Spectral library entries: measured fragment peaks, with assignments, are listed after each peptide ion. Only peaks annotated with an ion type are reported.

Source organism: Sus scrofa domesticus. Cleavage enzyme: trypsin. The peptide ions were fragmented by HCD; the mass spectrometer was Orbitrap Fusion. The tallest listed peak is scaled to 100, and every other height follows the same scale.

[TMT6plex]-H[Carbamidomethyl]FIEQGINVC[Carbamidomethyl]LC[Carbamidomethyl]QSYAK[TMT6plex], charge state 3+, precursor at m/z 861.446
peak(110.071, 13)(imm. H) peak(120.081, 7)(imm. F) peak(133.043, 9)(imm. C(cam)) peak(136.075, 17)(imm. Y) peak(212.628, 14)(b1(2+)) peak(230.170, 100)(tag ion) peak(246.127, 10)(int(C[Carbamidomethyl]L-CO)) peak(274.121, 8)(int(C[Carbamidomethyl]L))
peak(285.156, 7)(int(GIN)) peak(286.163, 10)(b2(2+)) peak(376.275, 72)(y1) peak(407.226, 14)(b4(2+)) peak(424.251, 12)(b1) peak(447.312, 44)(y2) peak(471.256, 24)(b5(2+)) peak(499.766, 69)(b6(2+))
peak(571.318, 25)(b2) peak(610.375, 29)(y3) peak(613.329, 21)(b8(2+)) peak(662.865, 13)(b9(2+)) peak(684.403, 23)(b3) peak(697.406, 41)(y4) peak(813.448, 23)(b4) peak(825.463, 14)(y5)
peak(941.507, 17)(b5) peak(985.495, 24)(y6) peak(998.524, 29)(b6) peak(1098.582, 7)(y7) peak(1111.604, 8)(b7) peak(1258.608, 8)(y8)
Certainty: 0.90

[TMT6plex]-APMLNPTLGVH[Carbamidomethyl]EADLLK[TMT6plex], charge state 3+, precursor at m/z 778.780
peak(110.071, 17)(imm. H) peak(171.113, 7)(int(LG)) peak(181.097, 6)(int(PT-H2O)) peak(199.107, 7)(int(PT)) peak(229.100, 6)(int(PM)) peak(230.170, 100)(tag ion) peak(273.212, 21)(a1) peak(296.136, 8)(int(H[Carbamidomethyl]E-CO))
peak(301.207, 41)(b1) peak(324.130, 13)(int(H[Carbamidomethyl]E)) peak(369.213, 6)(int(PTLG)) peak(376.275, 83)(y1) peak(456.226, 10)(int(PMLN)) peak(489.359, 33)(y2) peak(510.193, 12)(int(H[Carbamidomethyl]EAD)) peak(529.299, 21)(b3)
peak(556.318, 32)(y7(2+)) peak(602.443, 31)(y3) peak(614.387, 8)(a4) peak(642.383, 28)(b4) peak(700.393, 6)(b11-H2O(2+)) peak(709.394, 10)(b11(2+)) peak(717.470, 20)(y4) peak(728.430, 7)(a5)
peak(756.425, 75)(b5) peak(773.914, 11)(b12(2+)) peak(788.505, 47)(y5) peak(789.956, 7)(y12(2+)) peak(809.435, 6)(b13(2+)) peak(836.449, 9)(b6-NH3) peak(866.944, 10)(b14(2+)) peak(899.534, 7)(y6-H2O)
peak(917.548, 43)(y6) peak(954.523, 14)(b7) peak(1067.605, 7)(b8) peak(1111.624, 22)(y7) peak(1124.628, 23)(b9) peak(1223.696, 19)(b10) peak(1267.716, 6)(y9)
Certainty: 0.90

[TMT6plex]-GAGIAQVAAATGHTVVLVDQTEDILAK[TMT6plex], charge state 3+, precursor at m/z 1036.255
peak(101.071, 8)(imm. Q) peak(110.071, 54)(imm. H) peak(230.170, 100)(tag ion) peak(300.190, 10)(int(TVV)) peak(376.275, 71)(y1) peak(415.250, 8)(b3) peak(447.312, 45)(y2) peak(528.334, 17)(b4)
peak(560.396, 37)(y3) peak(599.372, 15)(b5) peak(667.873, 40)(b13(2+)) peak(673.479, 23)(y4) peak(709.391, 56)(b14-H2O(2+)) peak(718.396, 57)(b14(2+)) peak(727.429, 40)(b6) peak(758.924, 53)(b15-H2O(2+))
peak(767.931, 26)(b15(2+)) peak(788.507, 15)(y5) peak(808.462, 13)(b16-H2O(2+)) peak(817.465, 44)(b16(2+)) peak(826.498, 26)(b7) peak(874.006, 21)(b17(2+)) peak(897.534, 24)(b8) peak(968.569, 22)(b9)
peak(1018.594, 16)(y7) peak(1039.608, 25)(b10) peak(1129.627, 11)(y8-NH3) peak(1140.651, 15)(b11) peak(1146.654, 12)(y8) peak(1179.669, 8)(b12-H2O) peak(1197.677, 22)(b12) peak(1261.679, 29)(y9)
peak(1360.747, 12)(y10) peak(1473.833, 10)(y11)
Certainty: 0.99